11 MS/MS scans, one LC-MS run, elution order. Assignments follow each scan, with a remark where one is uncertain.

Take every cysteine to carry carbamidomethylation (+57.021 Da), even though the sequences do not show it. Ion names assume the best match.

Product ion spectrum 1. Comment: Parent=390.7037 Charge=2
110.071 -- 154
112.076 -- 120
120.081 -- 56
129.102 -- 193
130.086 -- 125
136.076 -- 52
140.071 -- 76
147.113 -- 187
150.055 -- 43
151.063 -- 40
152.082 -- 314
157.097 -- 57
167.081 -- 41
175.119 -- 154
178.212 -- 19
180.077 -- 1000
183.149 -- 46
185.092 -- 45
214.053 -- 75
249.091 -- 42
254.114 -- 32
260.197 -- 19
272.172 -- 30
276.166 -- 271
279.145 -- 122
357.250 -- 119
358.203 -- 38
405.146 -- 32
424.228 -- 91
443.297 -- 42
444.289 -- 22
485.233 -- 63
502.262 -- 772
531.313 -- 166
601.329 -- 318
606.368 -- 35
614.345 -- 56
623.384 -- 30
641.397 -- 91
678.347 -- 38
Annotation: {"y1 +K": 147.113, "y2 +I": 260.197, "y3 +P": 357.250, "y5 +SS": 531.313, "y6 +M(ox)": 678.347, "b2 +TM(ox)": 249.091, "y1-H2O": 129.102, "y1-NH3": 130.086, "b2-CH4SO": 185.092, "b4-H2O": 405.146, "prec-CH4SO++": 358.203}
Putative IDs: {"TM(ox)SSPIK with an M+1 precursor": "90%"}
Modified residues: oxidation on M2

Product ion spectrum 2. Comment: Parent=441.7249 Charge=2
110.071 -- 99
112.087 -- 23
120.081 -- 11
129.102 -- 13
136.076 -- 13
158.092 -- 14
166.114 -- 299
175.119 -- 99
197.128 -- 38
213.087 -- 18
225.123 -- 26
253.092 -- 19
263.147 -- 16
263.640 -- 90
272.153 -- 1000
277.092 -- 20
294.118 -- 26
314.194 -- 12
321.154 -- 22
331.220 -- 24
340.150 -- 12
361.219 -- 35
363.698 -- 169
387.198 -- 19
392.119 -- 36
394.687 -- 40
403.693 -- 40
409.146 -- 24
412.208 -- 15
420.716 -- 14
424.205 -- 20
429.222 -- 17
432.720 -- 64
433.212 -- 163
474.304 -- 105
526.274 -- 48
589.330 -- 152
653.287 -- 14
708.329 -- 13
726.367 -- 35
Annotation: {"y1 +R": 175.119, "y3 +SV": 361.219, "y4 +L": 474.304, "y5 +D": 589.330, "y6++ +H": 363.698, "b2 +(ac)-NH": 294.118, "b3 +D": 409.146, "b6 +LSV": 708.329, "y1-NH3": 158.092, "b2-NH3": 277.092, "b3-NH3": 392.119, "prec-H2O++": 432.720, "prec-NH3++": 433.212, "immonium H": 110.071, "immonium R-NH3": 112.087}
Putative IDs: {"(ac)-NHDLSVR": "85%"}
Modified residues: acetylation on the N-terminus; Error: -0.3 ppm

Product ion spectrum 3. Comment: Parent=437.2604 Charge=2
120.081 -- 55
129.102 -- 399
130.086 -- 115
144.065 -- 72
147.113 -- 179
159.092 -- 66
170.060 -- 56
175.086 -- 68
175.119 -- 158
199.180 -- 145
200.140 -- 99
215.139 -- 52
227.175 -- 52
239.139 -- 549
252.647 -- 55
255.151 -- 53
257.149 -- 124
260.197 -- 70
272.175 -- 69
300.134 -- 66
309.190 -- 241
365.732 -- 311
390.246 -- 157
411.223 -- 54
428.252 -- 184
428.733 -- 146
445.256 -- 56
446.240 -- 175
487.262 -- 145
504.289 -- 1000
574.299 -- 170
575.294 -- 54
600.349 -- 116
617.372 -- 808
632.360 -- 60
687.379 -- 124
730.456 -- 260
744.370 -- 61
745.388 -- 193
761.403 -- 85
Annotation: {"y1 +R": 175.119, "y3 +SK": 390.246, "y4 +N": 504.289, "y4++": 252.647, "y5 +L": 617.372, "y5++": 309.190, "y6 +L": 730.456, "y6++": 365.732, "b1 +(ac)-T": 144.065, "b2 +L": 257.149, "y4-NH3": 487.262, "y5-NH3": 600.349, "b2-H2O": 239.139, "prec-H2O++": 428.252, "internal-LL-CO": 199.180, "internal-LL": 227.175}
Putative IDs: {"(ac)-TLLNSKR": "90%"}
Modified residues: acetylation on the N-terminus; Error: -2.0 ppm

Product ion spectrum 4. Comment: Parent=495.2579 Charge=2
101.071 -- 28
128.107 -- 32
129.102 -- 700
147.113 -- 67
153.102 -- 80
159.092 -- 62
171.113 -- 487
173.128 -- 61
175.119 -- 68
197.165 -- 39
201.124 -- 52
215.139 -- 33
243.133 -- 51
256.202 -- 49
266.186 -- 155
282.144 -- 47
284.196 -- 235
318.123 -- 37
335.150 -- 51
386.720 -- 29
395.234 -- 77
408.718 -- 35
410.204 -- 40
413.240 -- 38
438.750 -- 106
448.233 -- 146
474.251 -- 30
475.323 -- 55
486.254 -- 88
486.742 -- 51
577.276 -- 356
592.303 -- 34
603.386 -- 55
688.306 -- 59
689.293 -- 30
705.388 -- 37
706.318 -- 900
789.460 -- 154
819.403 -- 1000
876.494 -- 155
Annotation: {"y1 +R": 175.119, "y2 +C": 335.150, "y3 +L": 448.233, "y4 +E": 577.276, "y5 +E": 706.318, "y6 +I": 819.403, "y6++": 410.204, "b1 +(ac)-K": 171.113, "b2 +I": 284.196, "b3 +E": 413.240, "y2-NH3": 318.123, "y5-H2O": 688.306, "y5-NH3": 689.293, "b2-H2O": 266.186, "a2": 256.202, "prec-H2O++": 486.254, "prec-NH3++": 486.742, "internal-IE-CO": 215.139, "internal-IE": 243.133}
Putative IDs: {"(ac)-KIEELCR": "90%"}
Modified residues: acetylation on the N-terminus; Error: +0.1 ppm

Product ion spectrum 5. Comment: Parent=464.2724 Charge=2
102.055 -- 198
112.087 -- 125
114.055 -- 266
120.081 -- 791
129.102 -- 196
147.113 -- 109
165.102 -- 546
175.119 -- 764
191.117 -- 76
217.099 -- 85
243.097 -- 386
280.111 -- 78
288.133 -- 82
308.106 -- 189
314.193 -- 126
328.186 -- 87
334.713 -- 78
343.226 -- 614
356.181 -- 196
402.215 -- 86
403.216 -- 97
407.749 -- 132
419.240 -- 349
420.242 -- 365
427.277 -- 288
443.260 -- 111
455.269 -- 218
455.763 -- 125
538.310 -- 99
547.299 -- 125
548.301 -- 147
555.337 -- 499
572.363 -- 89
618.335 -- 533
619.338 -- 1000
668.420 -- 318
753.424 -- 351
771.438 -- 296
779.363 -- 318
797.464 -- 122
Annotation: {"y1 +R": 175.119, "y4 +QLR": 572.363, "y5++ +L": 343.226, "y6++ +E": 407.749, "b1 +(ac)-A": 114.055, "b2 +E": 243.097, "b3 +L": 356.181, "b6 +QLR": 753.424, "y2-NH3": 314.193, "y3-NH3": 427.277, "y4-NH3": 555.337, "y5-NH3": 668.420, "y5-NH3++": 334.713, "y6-NH3": 797.464, "a3": 328.186, "prec-H2O++": 455.269, "prec-NH3++": 455.763, "immonium E": 102.055, "immonium R-NH3": 112.087}
Putative IDs: {"(ac)-AELQLRR": "85%"}
Modified residues: acetylation on the N-terminus; Error: +0.5 ppm

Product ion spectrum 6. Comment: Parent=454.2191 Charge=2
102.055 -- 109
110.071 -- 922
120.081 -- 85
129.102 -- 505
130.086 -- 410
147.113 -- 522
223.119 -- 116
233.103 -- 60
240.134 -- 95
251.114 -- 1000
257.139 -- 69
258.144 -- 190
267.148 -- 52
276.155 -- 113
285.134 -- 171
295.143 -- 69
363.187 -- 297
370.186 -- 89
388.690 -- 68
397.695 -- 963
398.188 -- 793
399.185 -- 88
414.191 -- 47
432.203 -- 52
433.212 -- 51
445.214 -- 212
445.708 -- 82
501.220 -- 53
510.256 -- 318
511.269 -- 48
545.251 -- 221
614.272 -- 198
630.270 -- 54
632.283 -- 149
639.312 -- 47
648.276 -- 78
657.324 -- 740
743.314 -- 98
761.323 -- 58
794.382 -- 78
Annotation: {"y1 +K": 147.113, "y2 +E": 276.155, "y3 +S": 363.187, "y4 +F": 510.256, "y5 +F": 657.324, "y6 +H": 794.382, "y6++": 397.695, "b2 +(ac)-AH": 251.114, "b4 +FF": 545.251, "b5 +S": 632.283, "b6 +E": 761.323, "y1-H2O": 129.102, "y1-NH3": 130.086, "y2-H2O": 258.144, "y5-H2O": 639.312, "y6-H2O++": 388.690, "b2-H2O": 233.103, "b5-H2O": 614.272, "b6-H2O": 743.314, "a2": 223.119, "a3": 370.186, "prec-H2O++": 445.214, "prec-NH3++": 445.708, "internal-HF-CO": 257.139, "internal-FF-CO": 267.148, "internal-HF": 285.134, "internal-FF": 295.143, "internal-HFF": 432.203, "immonium E": 102.055, "immonium H": 110.071, "immonium F": 120.081}
Putative IDs: {"(ac)-AHFFSEK": "90%"}
Modified residues: acetylation on the N-terminus; Error: +0.1 ppm

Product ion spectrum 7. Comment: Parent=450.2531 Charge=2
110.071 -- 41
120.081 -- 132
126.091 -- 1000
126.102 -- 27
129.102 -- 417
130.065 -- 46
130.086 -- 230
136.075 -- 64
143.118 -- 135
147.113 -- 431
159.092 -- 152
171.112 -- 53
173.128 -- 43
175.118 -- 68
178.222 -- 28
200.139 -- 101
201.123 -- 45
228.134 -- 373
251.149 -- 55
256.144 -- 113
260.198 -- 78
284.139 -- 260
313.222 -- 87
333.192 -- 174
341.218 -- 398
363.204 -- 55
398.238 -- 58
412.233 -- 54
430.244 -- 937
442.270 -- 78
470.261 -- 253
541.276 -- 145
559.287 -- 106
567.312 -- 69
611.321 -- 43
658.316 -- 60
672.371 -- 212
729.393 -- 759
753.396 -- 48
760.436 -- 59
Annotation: {"y1 +K": 147.113, "y2 +W": 333.192, "y3 +P": 430.244, "y4 +E": 559.287, "y5 +L": 672.371, "y6 +G": 729.393, "b1 +(ac)-K": 171.112, "b2 +G": 228.134, "b3 +L": 341.218, "b4 +E": 470.261, "b5 +P": 567.312, "b6 +W": 753.396, "y1-H2O": 129.102, "y1-NH3": 130.086, "y3-H2O": 412.233, "y4-H2O": 541.276, "a1": 143.118, "a2": 200.139, "a3": 313.222, "internal-PW-CO": 256.144, "internal-PW": 284.139, "immonium W": 159.092}
Putative IDs: {"(ac)-KGLEPWK": "90%"}
Modified residues: acetylation on the N-terminus; Error: +0.4 ppm

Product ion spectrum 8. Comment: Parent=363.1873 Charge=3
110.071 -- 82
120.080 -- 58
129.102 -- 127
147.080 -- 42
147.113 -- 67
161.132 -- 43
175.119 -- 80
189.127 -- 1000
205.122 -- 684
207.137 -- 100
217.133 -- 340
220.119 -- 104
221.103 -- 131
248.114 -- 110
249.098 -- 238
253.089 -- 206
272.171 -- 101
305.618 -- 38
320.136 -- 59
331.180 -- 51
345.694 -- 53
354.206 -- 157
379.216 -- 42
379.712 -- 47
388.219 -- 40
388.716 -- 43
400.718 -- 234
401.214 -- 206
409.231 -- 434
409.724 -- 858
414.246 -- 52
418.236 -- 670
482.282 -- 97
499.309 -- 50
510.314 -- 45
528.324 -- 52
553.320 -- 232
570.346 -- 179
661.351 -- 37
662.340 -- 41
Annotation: {"y1 +R": 175.119, "y5": 570.346, "y6++ +H": 354.206, "y7++ +Q": 418.236, "b2 +N(deam)H": 253.089, "y5-NH3": 553.320, "y6-NH3++": 345.694, "y7-NH3++": 409.724, "immonium H": 110.071}
Putative IDs: {"N(deam)HQHGLPQR": "40%"}

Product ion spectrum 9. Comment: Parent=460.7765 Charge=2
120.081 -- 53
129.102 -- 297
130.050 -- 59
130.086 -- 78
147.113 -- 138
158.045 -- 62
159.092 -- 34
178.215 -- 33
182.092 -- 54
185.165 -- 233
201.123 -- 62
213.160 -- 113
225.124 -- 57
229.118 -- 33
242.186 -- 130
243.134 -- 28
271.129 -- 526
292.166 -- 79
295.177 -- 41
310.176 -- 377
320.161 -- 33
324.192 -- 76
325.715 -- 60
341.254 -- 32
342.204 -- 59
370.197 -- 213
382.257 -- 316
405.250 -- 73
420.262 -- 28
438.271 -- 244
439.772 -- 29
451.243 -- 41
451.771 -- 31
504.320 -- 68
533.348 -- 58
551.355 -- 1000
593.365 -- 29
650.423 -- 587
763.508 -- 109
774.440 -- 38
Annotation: {"y1 +K": 147.113, "y2 +Y": 310.176, "y3 +K": 438.271, "y4 +L": 551.355, "y5 +V": 650.423, "y5++": 325.715, "y6 +L": 763.508, "y6++": 382.257, "b1 +(ac)-D": 158.045, "b2 +L": 271.129, "b3 +V": 370.197, "b6 +LKY": 774.440, "y1-H2O": 129.102, "y1-NH3": 130.086, "y2-H2O": 292.166, "y3-H2O": 420.262, "y4-H2O": 533.348, "b5-H2O": 593.365, "a1": 130.050, "a2": 243.134, "a3": 342.204, "prec-H2O++": 451.771, "internal-LV-CO": 185.165, "internal-LV": 213.160, "internal-LK": 242.186, "internal-VLK": 341.254, "internal-LKY": 405.250, "internal-VLKY": 504.320}
Putative IDs: {"(ac)-DLVLKYK": "90%"}
Modified residues: acetylation on the N-terminus; Error: +0.6 ppm

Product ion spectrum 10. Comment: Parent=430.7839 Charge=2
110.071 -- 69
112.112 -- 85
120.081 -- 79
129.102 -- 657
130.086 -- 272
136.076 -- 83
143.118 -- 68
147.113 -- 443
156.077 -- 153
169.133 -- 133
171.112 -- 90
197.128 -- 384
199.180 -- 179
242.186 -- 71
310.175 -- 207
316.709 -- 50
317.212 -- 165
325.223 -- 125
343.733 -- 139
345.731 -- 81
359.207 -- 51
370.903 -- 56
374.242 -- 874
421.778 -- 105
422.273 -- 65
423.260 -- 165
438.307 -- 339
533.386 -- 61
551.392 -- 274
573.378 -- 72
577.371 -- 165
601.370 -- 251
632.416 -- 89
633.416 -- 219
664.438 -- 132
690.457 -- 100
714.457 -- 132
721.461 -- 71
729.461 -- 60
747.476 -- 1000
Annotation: none
Putative IDs: unidentified

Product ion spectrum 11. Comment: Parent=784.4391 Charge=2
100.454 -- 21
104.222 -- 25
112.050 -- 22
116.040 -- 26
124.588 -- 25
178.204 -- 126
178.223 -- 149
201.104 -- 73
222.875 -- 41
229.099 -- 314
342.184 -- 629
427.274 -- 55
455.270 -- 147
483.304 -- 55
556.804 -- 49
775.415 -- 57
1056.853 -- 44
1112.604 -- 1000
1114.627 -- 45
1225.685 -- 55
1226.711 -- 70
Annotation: {"y10": 1112.604, "y10++": 556.804, "y11 +L": 1225.685, "b2 +PM": 229.099, "b3 +L": 342.184, "b4 +L": 455.270, "a2": 201.104, "a4": 427.274, "prec-NH3++": 775.415}
Putative IDs: {"PMLLPTTIQPQTAR with an M+1 precursor": "35%"}

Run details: Recorded for this sample: run type: standard; material: synthetic tryptic peptide pool. Instrument and fragmentation method: Orbitrap Fusion ETD, HCD. Source: synthetic peptides.